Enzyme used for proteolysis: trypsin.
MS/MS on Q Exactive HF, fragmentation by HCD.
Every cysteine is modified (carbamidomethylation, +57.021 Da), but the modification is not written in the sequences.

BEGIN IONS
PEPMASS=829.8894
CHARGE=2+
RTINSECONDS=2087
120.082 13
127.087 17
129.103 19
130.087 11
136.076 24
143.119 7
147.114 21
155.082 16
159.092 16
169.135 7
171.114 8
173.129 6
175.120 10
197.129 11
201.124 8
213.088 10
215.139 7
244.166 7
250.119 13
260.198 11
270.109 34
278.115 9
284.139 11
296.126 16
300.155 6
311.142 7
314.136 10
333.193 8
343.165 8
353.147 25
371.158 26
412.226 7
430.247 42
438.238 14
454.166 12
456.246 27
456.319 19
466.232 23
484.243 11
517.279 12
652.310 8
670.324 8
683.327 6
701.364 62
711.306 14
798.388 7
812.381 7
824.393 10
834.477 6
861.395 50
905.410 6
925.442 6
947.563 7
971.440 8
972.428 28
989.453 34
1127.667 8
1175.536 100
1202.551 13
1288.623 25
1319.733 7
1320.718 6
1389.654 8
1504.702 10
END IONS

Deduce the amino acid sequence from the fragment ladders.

Precursor neutral mass is 1657.764 Da (m/z 829.8894, charge state 2+).

Take water plus a proton (19.018) as the start and read the y series from the C-terminus:
y1 147.114: +128.096 = K
y2 333.193: +186.079 = W
y3 430.247: +97.054 = P
y4 517.279: +87.032 = S
y6 701.364: +184.085 = a gap that could be P + S
y7 861.395: +160.031 = C(+57.02)
y8 989.453: +128.058 = Q
y9 1175.536: +186.083 = W
y10 1288.623: +113.087 = L/I
y12 1504.702: +216.079 = a gap that could be D + T, or E + S
What is left from the last y ion to MH+: 154.07 = a gap that could be G + P

b ions read from the N-terminal end; the starting point is a proton (1.007):
b2 155.082: +154.075 = a gap that could be G + P
b3 270.109: +115.027 = D
b4 371.158: +101.049 = T
b5 484.243: +113.085 = L/I
b6 670.324: +186.081 = W
b7 798.388: +128.064 = Q

Result: [gap 154.075]DTLWQC[gap 184.085]SPWK, incomplete where a mass is shown. L = Leu or Ile.

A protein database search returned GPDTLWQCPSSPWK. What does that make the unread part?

GP weighs 154.074, for the gap of 154.075.
PS weighs 184.085, for the gap of 184.085.
The peptide's calculated mass is 1657.756 Da.

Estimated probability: 0.99
Assigned peaks: 127.087 = a2, 129.103 = y1-H2O, 130.087 = y1-NH3, 147.114 = y1, 155.082 = b2, 159.092 = W immonium, 197.129 = internal TL-H2O, 213.088 = internal PD, 215.139 = internal TL, 270.109 = b3, 284.139 = internal PW, 296.126 = internal PDT-H2O, 314.136 = internal PDT, 333.193 = y2, 343.165 = a4, 353.147 = b4-H2O, 371.158 = b4, 430.247 = y3, 456.246 = a5, 466.232 = b5-H2O, 484.243 = b5, 517.279 = y4, 652.310 = b6-H2O, 670.324 = b6, 701.364 = y6, 798.388 = b7, 861.395 = y7, 971.440 = y8-H2O, 972.428 = y8-NH3, 989.453 = y8, 1175.536 = y9, 1288.623 = y10, 1504.702 = y12